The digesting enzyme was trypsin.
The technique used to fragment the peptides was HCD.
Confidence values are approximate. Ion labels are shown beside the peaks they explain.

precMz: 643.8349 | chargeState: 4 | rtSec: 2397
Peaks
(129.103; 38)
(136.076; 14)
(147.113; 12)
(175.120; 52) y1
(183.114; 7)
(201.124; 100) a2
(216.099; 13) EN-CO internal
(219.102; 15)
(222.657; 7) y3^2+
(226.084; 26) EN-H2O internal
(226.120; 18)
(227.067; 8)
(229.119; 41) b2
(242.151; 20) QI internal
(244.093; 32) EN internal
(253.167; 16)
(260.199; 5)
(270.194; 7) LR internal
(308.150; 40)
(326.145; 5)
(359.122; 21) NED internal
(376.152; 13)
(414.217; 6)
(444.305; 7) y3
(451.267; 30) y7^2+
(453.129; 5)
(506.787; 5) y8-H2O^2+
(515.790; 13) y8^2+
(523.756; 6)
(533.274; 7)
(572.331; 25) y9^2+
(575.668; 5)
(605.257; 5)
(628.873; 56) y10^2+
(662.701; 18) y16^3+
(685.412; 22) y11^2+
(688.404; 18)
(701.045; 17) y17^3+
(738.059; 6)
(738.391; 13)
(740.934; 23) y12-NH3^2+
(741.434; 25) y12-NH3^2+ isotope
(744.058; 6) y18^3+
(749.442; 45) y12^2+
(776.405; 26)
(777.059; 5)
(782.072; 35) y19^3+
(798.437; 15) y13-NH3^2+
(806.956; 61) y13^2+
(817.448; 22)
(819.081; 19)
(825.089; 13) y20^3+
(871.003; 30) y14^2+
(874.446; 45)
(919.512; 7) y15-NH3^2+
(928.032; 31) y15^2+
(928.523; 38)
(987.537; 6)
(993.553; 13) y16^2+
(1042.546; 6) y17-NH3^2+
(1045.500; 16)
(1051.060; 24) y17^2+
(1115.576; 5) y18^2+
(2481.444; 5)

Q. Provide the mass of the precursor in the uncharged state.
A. The value is 2571.310 Da, the product of (m/z − 1.00728) and 4.

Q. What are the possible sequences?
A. VENEDMNKDQILLEKEAELRR [near certain]

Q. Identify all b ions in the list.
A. b2.